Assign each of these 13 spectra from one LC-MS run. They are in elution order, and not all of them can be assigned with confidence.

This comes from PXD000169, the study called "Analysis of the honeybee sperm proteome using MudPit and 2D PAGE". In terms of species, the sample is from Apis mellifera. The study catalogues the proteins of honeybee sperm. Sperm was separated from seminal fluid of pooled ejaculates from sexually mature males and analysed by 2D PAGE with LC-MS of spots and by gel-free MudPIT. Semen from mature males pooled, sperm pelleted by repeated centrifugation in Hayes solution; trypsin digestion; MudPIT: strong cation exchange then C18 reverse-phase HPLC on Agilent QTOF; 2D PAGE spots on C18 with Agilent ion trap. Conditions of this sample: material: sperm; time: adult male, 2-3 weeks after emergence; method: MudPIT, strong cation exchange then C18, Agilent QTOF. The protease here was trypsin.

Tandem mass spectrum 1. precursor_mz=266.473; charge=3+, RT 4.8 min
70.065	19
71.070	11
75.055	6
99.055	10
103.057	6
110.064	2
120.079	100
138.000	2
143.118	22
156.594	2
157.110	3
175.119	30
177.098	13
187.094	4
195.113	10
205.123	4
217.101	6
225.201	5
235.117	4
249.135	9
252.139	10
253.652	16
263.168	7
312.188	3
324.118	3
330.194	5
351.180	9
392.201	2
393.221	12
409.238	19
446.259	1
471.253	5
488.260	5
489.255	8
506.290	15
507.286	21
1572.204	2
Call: SGFPPHR, confident, 99%
PTMs: none | Explained intensity: 56%
Explained peaks: 70.07 is immonium P | 120.08 is immonium F | 156.59 is y2++ | 157.11 is y1-H2O | 175.12 is y1 | 195.11 is int PP | 205.12 is y3++ | 253.65 is y4++ | 312.19 is y2 | 392.20 is y3-NH3 | 409.24 is y3 | 489.26 is y4-NH3 | 506.29 is y4

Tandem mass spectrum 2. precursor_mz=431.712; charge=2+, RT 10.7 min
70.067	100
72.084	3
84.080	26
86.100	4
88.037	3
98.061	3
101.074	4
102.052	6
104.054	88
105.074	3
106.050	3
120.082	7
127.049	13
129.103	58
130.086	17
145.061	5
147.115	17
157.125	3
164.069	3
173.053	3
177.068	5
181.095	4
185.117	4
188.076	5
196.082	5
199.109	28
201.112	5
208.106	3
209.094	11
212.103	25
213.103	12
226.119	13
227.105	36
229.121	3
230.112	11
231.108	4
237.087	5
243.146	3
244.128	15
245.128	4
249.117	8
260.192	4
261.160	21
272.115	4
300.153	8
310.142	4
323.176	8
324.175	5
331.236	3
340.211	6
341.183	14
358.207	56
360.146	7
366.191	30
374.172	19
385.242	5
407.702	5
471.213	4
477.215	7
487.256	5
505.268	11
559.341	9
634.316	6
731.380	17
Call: MPEFPNK, fairly confident, 90%
PTMs: none | Explained intensity: 74%
Explained peaks: 70.07 is immonium P | 84.08 is immonium K-NH3 | 104.05 is immonium M | 120.08 is immonium F | 129.10 is y1-H2O | 130.09 is y1-NH3 | 147.12 is y1 | 199.11 is int PE-CO | 201.11 is a2 | 209.09 is int PE-H2O | 212.10 is int PN | 227.11 is int PE | 243.15 is y2-H2O | 244.13 is y2-NH3 | 245.13 is int FP | 261.16 is y2 | 341.18 is y3-NH3 | 358.21 is y3 | 366.19 is y6++ | 374.17 is int PEF | 505.27 is y4 | 634.32 is y5 | 731.38 is y6

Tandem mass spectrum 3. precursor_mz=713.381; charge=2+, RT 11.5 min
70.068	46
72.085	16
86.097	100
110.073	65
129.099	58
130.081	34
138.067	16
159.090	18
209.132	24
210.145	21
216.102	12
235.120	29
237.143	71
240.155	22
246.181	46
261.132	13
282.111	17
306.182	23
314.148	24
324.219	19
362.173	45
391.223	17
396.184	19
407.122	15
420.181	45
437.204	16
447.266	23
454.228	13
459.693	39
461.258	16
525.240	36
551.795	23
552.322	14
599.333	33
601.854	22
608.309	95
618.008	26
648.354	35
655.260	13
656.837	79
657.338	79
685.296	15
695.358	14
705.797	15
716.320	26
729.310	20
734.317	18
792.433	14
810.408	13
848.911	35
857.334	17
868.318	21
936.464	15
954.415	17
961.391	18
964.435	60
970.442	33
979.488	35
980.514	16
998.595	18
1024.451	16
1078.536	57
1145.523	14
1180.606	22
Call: IPHVDTSDTTLVK, fairly confident, 90%
PTMs: none | Explained intensity: 38%
Explained peaks: 86.10 is immonium L/I | 110.07 is immonium H | 129.10 is y1-H2O | 130.08 is y1-NH3 | 246.18 is y2 | 447.27 is b4 | 525.24 is b10-H2O++ | 608.31 is y11++ | 656.84 is y12++ | 657.34 is y12++ isotope | 979.49 is y9 | 1078.54 is y10 | 1180.61 is b11

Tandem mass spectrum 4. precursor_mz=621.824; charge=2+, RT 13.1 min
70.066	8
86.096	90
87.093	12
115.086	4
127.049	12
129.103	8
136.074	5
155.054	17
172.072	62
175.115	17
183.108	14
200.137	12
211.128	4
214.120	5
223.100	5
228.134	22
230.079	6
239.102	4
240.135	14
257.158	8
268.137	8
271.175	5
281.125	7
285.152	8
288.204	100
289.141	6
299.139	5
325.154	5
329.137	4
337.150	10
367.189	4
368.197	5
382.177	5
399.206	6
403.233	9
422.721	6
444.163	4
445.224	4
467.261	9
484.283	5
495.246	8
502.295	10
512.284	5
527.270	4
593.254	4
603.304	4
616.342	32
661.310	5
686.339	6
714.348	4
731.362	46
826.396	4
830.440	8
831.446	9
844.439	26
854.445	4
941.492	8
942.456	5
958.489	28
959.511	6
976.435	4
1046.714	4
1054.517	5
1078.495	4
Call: GNINLDNVDIR, confident, 99%
PTMs: none | Explained intensity: 70%
Explained peaks: 86.10 is immonium L/I | 172.07 is b2 | 175.12 is y1 | 200.14 is int NI-CO | 214.12 is int NV | 228.13 is int NI | 230.08 is int DN | 257.16 is a3 | 268.14 is b3-NH3 | 271.18 is y2-NH3 | 285.15 is b3 | 288.20 is y2 | 382.18 is b4-NH3 | 399.21 is b4 | 403.23 is y3 | 422.72 is y7++ | 444.16 is int DNVD | 484.28 is y4-H2O | 495.25 is b5-NH3 | 502.30 is y4 | 512.28 is b5 | 527.27 is y9-H2O++ | 616.34 is y5 | 714.35 is y6-NH3 | 731.36 is y6 | 844.44 is y7 | 941.49 is y8-NH3 | 958.49 is y8 | 1054.52 is y9-NH3

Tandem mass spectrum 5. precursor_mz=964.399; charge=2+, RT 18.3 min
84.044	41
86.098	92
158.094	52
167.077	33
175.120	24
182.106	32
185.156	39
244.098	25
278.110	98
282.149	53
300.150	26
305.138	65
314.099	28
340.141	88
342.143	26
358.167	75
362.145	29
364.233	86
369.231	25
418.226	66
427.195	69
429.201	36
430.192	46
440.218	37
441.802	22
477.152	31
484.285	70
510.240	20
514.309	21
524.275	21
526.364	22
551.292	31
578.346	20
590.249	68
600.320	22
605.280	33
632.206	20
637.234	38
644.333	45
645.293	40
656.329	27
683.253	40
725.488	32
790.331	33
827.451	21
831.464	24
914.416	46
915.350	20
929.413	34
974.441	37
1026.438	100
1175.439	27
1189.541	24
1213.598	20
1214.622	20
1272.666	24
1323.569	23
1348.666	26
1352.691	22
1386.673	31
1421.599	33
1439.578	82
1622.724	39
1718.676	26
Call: EDLMSYYNSGYGQNMR, fairly confident, 90%
PTMs: none | Explained intensity: 30%
Explained peaks: 84.04 is immonium E-H2O | 86.10 is immonium L/I | 158.09 is y1-NH3 | 175.12 is y1 | 278.11 is int GYG | 340.14 is b3-H2O | 358.17 is b3 | 605.28 is y5 | 1026.44 is y9 | 1189.54 is y10 | 1323.57 is b11 | 1421.60 is y12-H2O | 1439.58 is y12

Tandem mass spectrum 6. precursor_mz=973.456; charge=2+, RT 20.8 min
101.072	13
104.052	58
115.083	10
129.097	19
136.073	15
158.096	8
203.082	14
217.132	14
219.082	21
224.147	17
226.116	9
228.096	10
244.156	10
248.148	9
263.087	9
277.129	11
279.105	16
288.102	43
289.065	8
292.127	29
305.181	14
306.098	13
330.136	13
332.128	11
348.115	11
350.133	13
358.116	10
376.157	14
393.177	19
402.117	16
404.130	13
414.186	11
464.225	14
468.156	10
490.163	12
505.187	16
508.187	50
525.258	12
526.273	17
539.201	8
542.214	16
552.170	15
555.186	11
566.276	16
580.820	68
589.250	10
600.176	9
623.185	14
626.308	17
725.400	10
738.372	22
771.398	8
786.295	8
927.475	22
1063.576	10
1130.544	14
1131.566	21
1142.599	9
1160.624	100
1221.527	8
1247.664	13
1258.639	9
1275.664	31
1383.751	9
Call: SSMMAYDPPAGLVTYGASK, fairly confident, 90%
PTMs: none | Explained intensity: 51%
Explained peaks: 104.05 is immonium M | 203.08 is int MA | 219.08 is int SM | 226.12 is int PAG | 263.09 is int MM | 288.10 is b3-H2O | 292.13 is int YGA | 305.18 is y3 | 350.13 is int AYD | 393.18 is int TYGA | 508.19 is b5 | 525.26 is y5 | 580.82 is y12++ | 626.31 is y6 | 725.40 is y7 | 786.30 is b7 | 1063.58 is y11 | 1142.60 is y12-H2O | 1160.62 is y12 | 1221.53 is b12 | 1258.64 is y13-NH3 | 1275.66 is y13

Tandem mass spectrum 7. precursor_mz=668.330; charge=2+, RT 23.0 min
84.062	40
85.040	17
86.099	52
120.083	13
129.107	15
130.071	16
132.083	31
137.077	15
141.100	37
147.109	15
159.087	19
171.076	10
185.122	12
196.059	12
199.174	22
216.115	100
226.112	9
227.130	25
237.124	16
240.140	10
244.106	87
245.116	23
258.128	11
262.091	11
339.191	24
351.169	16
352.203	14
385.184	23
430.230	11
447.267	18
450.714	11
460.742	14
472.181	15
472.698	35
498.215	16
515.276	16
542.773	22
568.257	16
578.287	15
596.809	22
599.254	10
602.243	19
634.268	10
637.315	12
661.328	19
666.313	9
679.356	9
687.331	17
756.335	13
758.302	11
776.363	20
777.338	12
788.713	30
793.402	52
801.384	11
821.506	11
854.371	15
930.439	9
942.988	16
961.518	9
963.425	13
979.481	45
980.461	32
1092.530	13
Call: GWLWNTMATAGK, confident, 99%
PTMs: none | Explained intensity: 36%
Explained peaks: 86.10 is immonium L/I | 147.11 is y1 | 216.12 is a2 | 244.11 is b2 | 339.19 is b3-H2O | 430.23 is y5-NH3 | 447.27 is y5 | 578.29 is y6 | 661.33 is y7-H2O | 679.36 is y7 | 776.36 is y8-NH3 | 793.40 is y8 | 979.48 is y9 | 1092.53 is y10

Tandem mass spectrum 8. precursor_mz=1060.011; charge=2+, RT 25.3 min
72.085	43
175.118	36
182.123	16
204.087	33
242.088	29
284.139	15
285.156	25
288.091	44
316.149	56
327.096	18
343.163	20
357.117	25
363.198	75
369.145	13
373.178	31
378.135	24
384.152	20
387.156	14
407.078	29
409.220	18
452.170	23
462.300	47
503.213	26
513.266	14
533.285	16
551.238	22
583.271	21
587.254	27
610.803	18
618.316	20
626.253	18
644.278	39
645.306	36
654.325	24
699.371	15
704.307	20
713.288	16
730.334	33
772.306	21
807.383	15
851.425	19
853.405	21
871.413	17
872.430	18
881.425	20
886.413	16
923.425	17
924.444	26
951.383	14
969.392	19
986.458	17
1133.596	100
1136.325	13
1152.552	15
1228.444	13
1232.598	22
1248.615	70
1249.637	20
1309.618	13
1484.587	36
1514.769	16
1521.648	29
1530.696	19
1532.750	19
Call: GDVDSLGNLDPANEFIVSTR, fairly confident, 85%
PTMs: none | Explained intensity: 42%
Explained peaks: 175.12 is y1 | 285.16 is int LGN | 316.15 is int DSL | 343.16 is int NLD | 363.20 is y3 | 369.15 is b4-H2O | 387.16 is b4 | 587.25 is b6 | 626.25 is b7-H2O | 644.28 is b7 | 851.43 is y7 | 853.41 is b9-H2O | 871.41 is b9 | 872.43 is b9 isotope | 924.44 is y17++ | 969.39 is b10-NH3 | 986.46 is b10 | 1133.60 is y10 | 1248.62 is y11 | 1249.64 is y11 isotope | 1514.77 is y14-H2O | 1532.75 is y14

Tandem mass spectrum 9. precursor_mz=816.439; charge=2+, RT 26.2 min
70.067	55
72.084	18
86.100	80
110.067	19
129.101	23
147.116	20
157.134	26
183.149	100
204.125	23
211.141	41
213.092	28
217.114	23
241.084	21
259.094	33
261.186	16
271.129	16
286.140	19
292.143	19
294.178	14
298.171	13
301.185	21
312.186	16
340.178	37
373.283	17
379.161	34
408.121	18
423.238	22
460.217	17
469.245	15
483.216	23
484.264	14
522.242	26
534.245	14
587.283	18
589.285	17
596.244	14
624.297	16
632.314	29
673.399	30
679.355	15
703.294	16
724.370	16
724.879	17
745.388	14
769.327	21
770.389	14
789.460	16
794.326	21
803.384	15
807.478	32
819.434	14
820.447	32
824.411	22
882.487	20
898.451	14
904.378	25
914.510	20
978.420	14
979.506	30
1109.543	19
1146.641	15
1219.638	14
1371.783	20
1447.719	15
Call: ALPIEEPLYQSMLK, leaning, 75%
Explained peaks: 70.07 is immonium P | 129.10 is y1-H2O | 147.12 is y1 | 157.13 is a2 | 589.29 is y5-NH3 | 724.37 is y12++ | 724.88 is y12++ isotope | 882.49 is y7 | 979.51 is y8 | 1219.64 is y10-H2O | 1447.72 is y12

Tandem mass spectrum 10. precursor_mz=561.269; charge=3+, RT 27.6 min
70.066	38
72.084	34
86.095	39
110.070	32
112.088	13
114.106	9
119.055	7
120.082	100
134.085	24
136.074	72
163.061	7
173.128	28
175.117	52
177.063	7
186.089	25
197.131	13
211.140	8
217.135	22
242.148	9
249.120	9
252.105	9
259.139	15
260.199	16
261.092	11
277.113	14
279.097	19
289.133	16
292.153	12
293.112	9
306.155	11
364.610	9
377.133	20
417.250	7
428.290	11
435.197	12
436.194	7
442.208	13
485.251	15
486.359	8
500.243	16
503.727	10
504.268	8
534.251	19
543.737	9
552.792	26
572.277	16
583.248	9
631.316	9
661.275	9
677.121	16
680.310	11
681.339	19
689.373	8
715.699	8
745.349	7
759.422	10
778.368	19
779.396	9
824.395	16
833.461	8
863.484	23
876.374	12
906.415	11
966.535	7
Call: YDFLHNNPFVEMR, fairly confident, 90%
PTMs: none | Explained intensity: 48%
Explained peaks: 70.07 is immonium P | 86.10 is immonium L/I | 110.07 is immonium H | 112.09 is immonium R-NH3 | 120.08 is immonium F | 136.07 is immonium Y | 175.12 is y1 | 252.11 is int HN | 261.09 is b2-H2O | 279.10 is b2 | 289.13 is y2-NH3 | 306.16 is y2 | 435.20 is y3 | 436.19 is y3 isotope | 503.73 is y8++ | 534.25 is y4 | 572.28 is y9++ | 680.31 is b11-NH3++ | 681.34 is y5 | 745.35 is b12-H2O++ | 778.37 is y6

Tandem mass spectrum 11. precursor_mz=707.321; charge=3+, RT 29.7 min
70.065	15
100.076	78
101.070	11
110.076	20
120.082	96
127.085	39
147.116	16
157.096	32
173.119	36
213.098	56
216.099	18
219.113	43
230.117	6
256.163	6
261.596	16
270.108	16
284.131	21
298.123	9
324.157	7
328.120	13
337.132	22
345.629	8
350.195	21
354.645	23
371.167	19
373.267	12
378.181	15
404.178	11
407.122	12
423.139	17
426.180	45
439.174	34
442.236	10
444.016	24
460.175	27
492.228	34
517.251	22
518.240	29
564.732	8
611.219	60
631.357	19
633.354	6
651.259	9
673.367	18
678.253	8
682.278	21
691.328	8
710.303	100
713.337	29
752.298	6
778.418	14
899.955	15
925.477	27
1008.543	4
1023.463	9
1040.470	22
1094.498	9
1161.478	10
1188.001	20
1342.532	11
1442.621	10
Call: GDWHDVPWSDFFATQSPK, fairly confident, 90%
PTMs: none | Explained intensity: 35%
Explained peaks: 70.07 is immonium P | 101.07 is immonium Q | 120.08 is immonium F | 147.12 is y1 | 157.10 is y3-H2O++ | 404.18 is b7++ | 439.17 is int DWH | 442.24 is y4-NH3 | 611.22 is b5 | 631.36 is y6 | 710.30 is b6 | 778.42 is y7 | 925.48 is y8 | 1023.46 is y9-NH3 | 1040.47 is y9 | 1342.53 is b11

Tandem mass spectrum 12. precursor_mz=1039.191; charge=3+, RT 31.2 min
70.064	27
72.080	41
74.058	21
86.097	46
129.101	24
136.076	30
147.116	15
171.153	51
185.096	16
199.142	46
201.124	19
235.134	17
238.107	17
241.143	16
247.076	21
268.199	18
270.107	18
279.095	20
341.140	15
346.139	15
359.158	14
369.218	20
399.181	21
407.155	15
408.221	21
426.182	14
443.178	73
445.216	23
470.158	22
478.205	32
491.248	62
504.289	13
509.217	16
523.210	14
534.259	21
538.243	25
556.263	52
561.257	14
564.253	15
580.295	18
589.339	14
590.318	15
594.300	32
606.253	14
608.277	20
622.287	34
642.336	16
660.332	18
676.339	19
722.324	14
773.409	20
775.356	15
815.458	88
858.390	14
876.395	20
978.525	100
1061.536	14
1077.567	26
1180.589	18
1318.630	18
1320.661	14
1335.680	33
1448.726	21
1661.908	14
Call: VVMDYLPSIAYQDTALGNSVYPETDIIK, fairly confident, 90%
PTMs: none | Explained intensity: 52%
Explained peaks: 70.06 is immonium P | 72.08 is immonium V | 74.06 is y1++ | 86.10 is immonium L/I | 129.10 is y1-H2O | 136.08 is immonium Y | 147.12 is y1 | 171.15 is a2 | 199.14 is b2 | 346.14 is int VMD | 407.16 is int YQD | 408.22 is y7++ | 443.18 is int PETD | 445.22 is b4 | 556.26 is int PETDI | 589.34 is y5 | 608.28 is b5 | 660.33 is int PSIAYQ | 815.46 is y7 | 978.53 is y8 | 1077.57 is y9 | 1318.63 is y12-NH3 | 1335.68 is y12 | 1448.73 is y13

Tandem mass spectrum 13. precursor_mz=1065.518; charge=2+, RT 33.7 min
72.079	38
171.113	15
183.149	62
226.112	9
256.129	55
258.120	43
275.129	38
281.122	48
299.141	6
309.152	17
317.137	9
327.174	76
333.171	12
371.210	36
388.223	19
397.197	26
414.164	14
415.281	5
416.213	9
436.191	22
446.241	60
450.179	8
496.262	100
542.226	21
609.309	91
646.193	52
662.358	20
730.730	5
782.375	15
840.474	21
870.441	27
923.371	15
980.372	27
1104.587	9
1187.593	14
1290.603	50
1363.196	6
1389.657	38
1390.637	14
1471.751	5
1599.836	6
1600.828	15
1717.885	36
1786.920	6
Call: SSVAADPIVSDFANFLYEGK, fairly confident, 90%
PTMs: none | Explained intensity: 42%
Explained peaks: 72.08 is immonium V | 256.13 is b3-H2O | 327.17 is b4-H2O | 333.17 is y3 | 388.22 is a5 | 416.21 is b5 | 446.24 is int ANFL | 609.31 is y5 | 840.47 is b9 | 870.44 is y7 | 1290.60 is y11 | 1389.66 is y12 | 1390.64 is y12 isotope | 1599.84 is y14